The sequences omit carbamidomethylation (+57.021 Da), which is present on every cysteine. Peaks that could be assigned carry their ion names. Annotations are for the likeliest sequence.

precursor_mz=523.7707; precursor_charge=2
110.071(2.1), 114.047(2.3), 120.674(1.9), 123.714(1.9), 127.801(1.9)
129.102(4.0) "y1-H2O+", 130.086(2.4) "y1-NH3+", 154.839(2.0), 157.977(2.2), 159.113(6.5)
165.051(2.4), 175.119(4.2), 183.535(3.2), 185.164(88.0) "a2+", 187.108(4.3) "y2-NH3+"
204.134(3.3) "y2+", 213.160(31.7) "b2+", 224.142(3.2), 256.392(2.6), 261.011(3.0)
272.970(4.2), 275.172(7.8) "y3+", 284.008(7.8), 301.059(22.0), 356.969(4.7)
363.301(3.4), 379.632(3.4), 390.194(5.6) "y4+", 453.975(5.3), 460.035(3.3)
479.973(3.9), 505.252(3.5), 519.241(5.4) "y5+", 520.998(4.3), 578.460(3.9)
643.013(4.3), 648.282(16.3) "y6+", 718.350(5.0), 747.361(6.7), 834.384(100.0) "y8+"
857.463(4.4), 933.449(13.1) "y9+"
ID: LVSVQ[Deamidated]EDAGK
ID confidence: high
Mods: deamidation on Q5
Molecular formula: C44H75N11O18
Theoretical neutral mass: 1045.5292 Da
Precursor error: -2.2 ppm
Intensity explained: 69%
Taxon: Homo sapiens
Order not shown by the fragments: S3-V4, G9-K10

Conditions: The sample material stems from Homo sapiens. Enzyme: trypsin. Fragmentation used: HCD.